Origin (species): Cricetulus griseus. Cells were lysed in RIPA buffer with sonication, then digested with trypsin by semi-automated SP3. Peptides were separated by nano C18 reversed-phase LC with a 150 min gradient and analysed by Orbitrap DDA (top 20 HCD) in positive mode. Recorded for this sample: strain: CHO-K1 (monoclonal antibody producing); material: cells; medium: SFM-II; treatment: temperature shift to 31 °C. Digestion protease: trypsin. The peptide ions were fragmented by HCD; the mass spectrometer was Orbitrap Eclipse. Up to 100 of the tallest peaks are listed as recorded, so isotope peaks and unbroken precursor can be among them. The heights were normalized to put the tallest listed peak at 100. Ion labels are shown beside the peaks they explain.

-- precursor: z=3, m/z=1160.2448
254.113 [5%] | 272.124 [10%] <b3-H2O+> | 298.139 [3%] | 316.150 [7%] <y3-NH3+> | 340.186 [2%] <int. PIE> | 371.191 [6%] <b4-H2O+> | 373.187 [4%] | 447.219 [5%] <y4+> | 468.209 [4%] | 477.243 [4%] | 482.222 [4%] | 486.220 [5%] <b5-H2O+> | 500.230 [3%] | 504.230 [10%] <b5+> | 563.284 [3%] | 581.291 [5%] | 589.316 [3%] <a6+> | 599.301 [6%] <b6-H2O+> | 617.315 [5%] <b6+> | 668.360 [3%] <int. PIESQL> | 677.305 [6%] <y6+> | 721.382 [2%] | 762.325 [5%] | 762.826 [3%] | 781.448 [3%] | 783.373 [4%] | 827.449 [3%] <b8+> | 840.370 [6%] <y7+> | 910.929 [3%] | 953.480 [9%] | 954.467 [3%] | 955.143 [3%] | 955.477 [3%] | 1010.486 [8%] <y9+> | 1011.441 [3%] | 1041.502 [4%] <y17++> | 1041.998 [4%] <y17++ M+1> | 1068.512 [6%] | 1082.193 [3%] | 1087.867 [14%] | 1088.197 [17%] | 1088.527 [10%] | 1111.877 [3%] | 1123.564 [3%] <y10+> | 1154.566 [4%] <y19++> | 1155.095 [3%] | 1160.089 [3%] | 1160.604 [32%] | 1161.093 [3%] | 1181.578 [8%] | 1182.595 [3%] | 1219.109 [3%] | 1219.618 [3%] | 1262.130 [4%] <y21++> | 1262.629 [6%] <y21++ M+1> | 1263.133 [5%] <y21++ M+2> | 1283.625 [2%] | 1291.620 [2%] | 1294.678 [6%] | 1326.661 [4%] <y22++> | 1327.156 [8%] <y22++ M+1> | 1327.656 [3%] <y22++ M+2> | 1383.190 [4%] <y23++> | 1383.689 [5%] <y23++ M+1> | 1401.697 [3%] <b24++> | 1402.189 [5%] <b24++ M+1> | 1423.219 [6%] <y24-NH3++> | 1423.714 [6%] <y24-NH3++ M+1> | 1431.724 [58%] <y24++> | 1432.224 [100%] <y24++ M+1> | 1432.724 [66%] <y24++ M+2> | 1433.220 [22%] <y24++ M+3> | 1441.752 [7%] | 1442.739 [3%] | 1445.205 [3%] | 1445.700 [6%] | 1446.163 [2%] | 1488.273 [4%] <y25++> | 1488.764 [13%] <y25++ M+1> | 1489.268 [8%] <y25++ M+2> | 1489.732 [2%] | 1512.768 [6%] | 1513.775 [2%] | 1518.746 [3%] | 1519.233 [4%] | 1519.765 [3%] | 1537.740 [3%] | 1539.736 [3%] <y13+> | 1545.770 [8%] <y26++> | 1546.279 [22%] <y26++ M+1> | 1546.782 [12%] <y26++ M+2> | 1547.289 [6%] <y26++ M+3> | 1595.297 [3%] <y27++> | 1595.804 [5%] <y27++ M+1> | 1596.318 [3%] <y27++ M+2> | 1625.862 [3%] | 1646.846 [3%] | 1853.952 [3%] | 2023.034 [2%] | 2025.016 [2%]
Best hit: TSTVDLPIESQLLWQLDREMLGLYTENEGK
Probability: 99%
Alternative assignments: n/a
PTMs: none
Formula: C153H244N38O52S
Precursor error: -6.1 ppm
Matched intensity: 66%
Bonds covered: 15 of 29
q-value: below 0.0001